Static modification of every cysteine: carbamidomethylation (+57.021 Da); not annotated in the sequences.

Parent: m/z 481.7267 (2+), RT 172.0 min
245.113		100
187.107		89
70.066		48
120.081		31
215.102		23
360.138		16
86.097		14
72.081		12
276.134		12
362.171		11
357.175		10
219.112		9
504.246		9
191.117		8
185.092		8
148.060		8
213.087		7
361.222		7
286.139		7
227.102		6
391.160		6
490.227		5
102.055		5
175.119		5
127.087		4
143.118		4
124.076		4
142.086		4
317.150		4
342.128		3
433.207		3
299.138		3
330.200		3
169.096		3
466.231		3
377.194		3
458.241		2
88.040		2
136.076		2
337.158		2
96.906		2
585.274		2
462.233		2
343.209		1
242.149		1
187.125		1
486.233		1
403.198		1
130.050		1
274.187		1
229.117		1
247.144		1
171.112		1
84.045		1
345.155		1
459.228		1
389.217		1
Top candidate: DVFAGIDPE, probability 0.99
Modified residues: none; Chemical formula: C43H63N9O16; Matched intensity: 86%; Bond coverage: 7 of 8; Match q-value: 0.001; Peptide ends: one end was not made by the enzyme
Marked peaks:
mz,ion
148.060,y(1)+ +E
245.113,y(2)+ +P
360.138,y(3)+ +D
215.102,b(2)+ +DV
362.171,b(3)+ +F
433.207,b(4)+ +A
490.227,b(5)+ +G
130.050,y(1)-H2O+
227.102,y(2)-H2O+
342.128,y(3)-H2O+
88.040,a(1)+
187.107,a(2)+
462.233,a(5)+
143.118,internal GI-CO
171.112,internal GI
185.092,internal DP-CO
191.117,internal FA-CO
213.087,internal DP
219.112,internal FA
229.117,internal ID
242.149,internal AGI
247.144,internal VF
276.134,internal FAG
286.139,internal GID
357.175,internal AGID
389.217,internal FAGI
70.066,Imm-P
72.081,Imm-V
84.045,Imm-E-H2O
86.097,Imm-L/I
102.055,Imm-E
120.081,Imm-F

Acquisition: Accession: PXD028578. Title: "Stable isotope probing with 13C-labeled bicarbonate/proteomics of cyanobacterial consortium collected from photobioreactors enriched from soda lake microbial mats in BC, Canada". Sample organism: Phormidium sp. OSCR. Stable isotope probing with 13C-bicarbonate combined with metaproteomics was used to follow carbon transfer from the cyanobacterium Candidatus Phormidium alkaliphilum to heterotrophic members of an alkaliphilic soda-lake consortium. Cultures from a stirred photobioreactor received 2% 13C bicarbonate under a 16:8 h light:dark cycle. Samples were taken initially and at the end of each day and night over two days. Recorded for this sample: material: cell pellet; treatment: 13C-bicarbonate (2% 13C); setting: stirred photobioreactor, 16:8 h light:dark. The proteins had been digested by trypsin. For these measurements the instrument was Q Exactive and fragmentation was done by HCD.